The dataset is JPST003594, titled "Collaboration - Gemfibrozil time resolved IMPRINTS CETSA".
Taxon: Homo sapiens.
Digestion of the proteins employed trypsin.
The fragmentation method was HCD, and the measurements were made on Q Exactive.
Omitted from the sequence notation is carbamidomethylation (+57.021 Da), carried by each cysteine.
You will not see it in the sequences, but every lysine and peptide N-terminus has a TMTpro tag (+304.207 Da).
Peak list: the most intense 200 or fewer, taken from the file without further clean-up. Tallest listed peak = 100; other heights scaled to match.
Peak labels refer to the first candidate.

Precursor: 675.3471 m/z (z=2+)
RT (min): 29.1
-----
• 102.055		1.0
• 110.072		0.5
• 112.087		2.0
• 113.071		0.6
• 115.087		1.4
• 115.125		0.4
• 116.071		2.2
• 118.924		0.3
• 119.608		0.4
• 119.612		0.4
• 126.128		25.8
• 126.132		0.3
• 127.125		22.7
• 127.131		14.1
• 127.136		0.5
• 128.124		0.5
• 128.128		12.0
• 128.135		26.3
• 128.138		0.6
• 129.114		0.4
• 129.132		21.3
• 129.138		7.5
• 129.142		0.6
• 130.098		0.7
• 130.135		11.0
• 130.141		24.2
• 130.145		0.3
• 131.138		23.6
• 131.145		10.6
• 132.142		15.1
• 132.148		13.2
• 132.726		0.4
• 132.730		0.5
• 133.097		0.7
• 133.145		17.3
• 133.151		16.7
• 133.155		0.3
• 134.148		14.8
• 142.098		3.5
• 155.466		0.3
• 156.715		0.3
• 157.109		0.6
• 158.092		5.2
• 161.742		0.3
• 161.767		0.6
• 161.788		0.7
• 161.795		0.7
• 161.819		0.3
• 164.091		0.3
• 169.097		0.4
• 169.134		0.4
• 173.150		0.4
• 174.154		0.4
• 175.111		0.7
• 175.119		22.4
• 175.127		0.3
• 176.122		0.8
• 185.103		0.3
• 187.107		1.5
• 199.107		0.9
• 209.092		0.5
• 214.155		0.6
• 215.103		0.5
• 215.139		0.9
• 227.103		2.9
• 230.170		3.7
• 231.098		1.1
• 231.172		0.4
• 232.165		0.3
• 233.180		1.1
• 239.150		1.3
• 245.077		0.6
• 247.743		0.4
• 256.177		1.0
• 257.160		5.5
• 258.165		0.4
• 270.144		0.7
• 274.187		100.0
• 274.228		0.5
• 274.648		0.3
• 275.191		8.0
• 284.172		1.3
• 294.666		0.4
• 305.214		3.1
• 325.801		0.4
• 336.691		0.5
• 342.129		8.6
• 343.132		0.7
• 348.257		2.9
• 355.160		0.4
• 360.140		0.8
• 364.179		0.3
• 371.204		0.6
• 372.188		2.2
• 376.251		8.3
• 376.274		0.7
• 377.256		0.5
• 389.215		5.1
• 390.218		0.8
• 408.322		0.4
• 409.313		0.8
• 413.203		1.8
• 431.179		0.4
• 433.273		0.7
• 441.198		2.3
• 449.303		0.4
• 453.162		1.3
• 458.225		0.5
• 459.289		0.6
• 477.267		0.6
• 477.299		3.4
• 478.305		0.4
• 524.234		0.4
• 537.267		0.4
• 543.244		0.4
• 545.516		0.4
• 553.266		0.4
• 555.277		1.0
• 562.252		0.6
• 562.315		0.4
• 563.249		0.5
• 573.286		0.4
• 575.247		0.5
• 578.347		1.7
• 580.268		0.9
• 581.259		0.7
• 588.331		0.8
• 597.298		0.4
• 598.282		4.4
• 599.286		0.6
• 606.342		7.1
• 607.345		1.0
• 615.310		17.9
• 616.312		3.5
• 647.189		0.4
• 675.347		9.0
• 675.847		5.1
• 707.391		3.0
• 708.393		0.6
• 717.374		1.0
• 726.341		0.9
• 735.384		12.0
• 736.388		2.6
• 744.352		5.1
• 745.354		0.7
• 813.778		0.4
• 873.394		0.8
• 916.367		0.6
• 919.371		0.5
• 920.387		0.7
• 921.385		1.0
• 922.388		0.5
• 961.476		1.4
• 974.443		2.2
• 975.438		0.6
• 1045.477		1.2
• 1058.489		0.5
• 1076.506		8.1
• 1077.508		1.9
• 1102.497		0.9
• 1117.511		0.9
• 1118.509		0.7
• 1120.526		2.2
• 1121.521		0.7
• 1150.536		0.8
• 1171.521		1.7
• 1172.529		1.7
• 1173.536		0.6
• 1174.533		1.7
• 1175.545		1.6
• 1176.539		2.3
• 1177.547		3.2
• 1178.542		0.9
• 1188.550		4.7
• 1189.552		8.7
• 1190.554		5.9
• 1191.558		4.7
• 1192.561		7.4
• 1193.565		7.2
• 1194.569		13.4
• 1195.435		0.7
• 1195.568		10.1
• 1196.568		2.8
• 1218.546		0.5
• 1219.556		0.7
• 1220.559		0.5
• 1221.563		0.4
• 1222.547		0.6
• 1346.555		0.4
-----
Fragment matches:
| m/z | ion |
|---|---|
| 102.055 | imm. E |
| 112.087 | imm. R-NH3 |
| 126.128 | reporter |
| 126.132 | reporter |
| 127.125 | reporter |
| 127.131 | reporter |
| 127.136 | reporter |
| 128.124 | reporter |
| 128.128 | reporter |
| 128.135 | reporter |
| 128.138 | reporter |
| 129.114 | imm. R |
| 129.132 | reporter |
| 129.138 | reporter |
| 129.142 | reporter |
| 130.135 | reporter |
| 130.141 | reporter |
| 130.145 | reporter |
| 131.138 | reporter |
| 131.145 | reporter |
| 132.142 | reporter |
| 132.148 | reporter |
| 133.145 | reporter |
| 133.151 | reporter |
| 133.155 | reporter |
| 134.148 | reporter |
| 157.109 | y1-H2O |
| 158.092 | y1-NH3 |
| 175.119 | y1 |
| 176.122 | y1 13C |
| 187.107 | internal-DV-CO |
| 199.107 | internal-EP-CO |
| 209.092 | internal-EP-H2O |
| 215.103 | internal-DV |
| 227.103 | internal-EP |
| 231.098 | internal-TE |
| 245.077 | internal-ED |
| 256.177 | y2-H2O |
| 257.160 | y2-NH3 |
| 258.165 | y2-NH3 13C |
| 274.187 | y2 |
| 275.191 | y2 13C |
| 305.214 | cleaved tag |
| 342.129 | internal-PED |
| 343.132 | internal-PED 13C |
| 348.257 | a1 |
| 360.140 | internal-TEE |
| 371.204 | y3-H2O |
| 372.188 | y3-NH3 |
| 376.251 | b1 |
| 377.256 | b1 13C |
| 389.215 | y3 |
| 390.218 | y3 13C |
| 441.198 | internal-PEDV |
| 449.303 | a2 |
| 459.289 | b2-H2O |
| 477.299 | b2 |
| 478.305 | b2 13C |
| 578.347 | a3 |
| 588.331 | b3-H2O |
| 597.298 | y5-H2O |
| 598.282 | y5-NH3 |
| 599.286 | y5-NH3 13C |
| 606.342 | b3 |
| 607.345 | b3 13C |
| 615.310 | y5 |
| 616.312 | y5 13C |
| 675.347 | parent^2 |
| 675.847 | parent^2 13C |
| 707.391 | a4 |
| 708.393 | a4 13C |
| 717.374 | b4-H2O |
| 726.341 | y6-H2O |
| 735.384 | b4 |
| 736.388 | b4 13C |
| 744.352 | y6 |
| 745.354 | y6 13C |
| 873.394 | y7 |
| 961.476 | b6 |
| 974.443 | y8 |
| 975.438 | y8 13C |
| 1058.489 | b7-H2O |
| 1076.506 | b7 |
| 1077.508 | b7 13C |
Top hit: ATEEPEDVR [99%]
Modified residues: only the fixed ones; Calculated mass: 1348.6795 Da; Precursor error: +0.1 ppm